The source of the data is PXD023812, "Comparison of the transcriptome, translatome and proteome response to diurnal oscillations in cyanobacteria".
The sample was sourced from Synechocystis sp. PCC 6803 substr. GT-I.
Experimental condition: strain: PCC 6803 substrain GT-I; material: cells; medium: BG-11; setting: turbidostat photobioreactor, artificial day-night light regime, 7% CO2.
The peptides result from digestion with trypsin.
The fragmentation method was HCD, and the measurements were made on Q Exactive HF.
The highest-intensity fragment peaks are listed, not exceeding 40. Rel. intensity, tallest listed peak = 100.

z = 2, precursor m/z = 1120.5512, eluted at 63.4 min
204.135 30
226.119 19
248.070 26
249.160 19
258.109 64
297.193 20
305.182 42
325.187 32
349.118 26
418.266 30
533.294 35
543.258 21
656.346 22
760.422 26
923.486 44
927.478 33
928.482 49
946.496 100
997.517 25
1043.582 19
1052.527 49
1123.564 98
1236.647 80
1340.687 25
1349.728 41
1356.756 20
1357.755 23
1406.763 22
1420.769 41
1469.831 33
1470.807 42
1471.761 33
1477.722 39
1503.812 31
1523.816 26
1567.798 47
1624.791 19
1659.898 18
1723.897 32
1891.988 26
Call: SC[Carbamidomethyl]TPAGVM[Oxidation]ALLAEYNLDLTGK
Estimated confidence: 99%
PTMs: carbamidomethylation on C2 and oxidation on M8
Molecular formula: C96H158N24O33S2
Calculated mass: 2239.0865 Da
Precursor error: +0.6 ppm
Share of listed intensity explained: 63%
Cleavages seen: 15 of 20
Protein match: Bifunctional protein FolD (folD, Q55626)
Protein positions: 145-165
Organism: Synechocystis sp.
Measured neutral mass: 2239.088 Da
Ions assigned: y2 204.14; y3 305.18; y4 418.27; y5 533.29; y7 760.42; y8 923.49; y9 1052.53; y10 1123.56; y11 1236.65; y12 1349.73; y13 1420.77; y14 1567.80; y16 1723.90; y18 1891.99; y18++ 946.50; b2 248.07; b3 349.12; y14-CH4SO 1503.81; y16-CH4SO 1659.90; int PAG 226.12; int PAGV 325.19; int PAGVM[Oxidation]A 543.26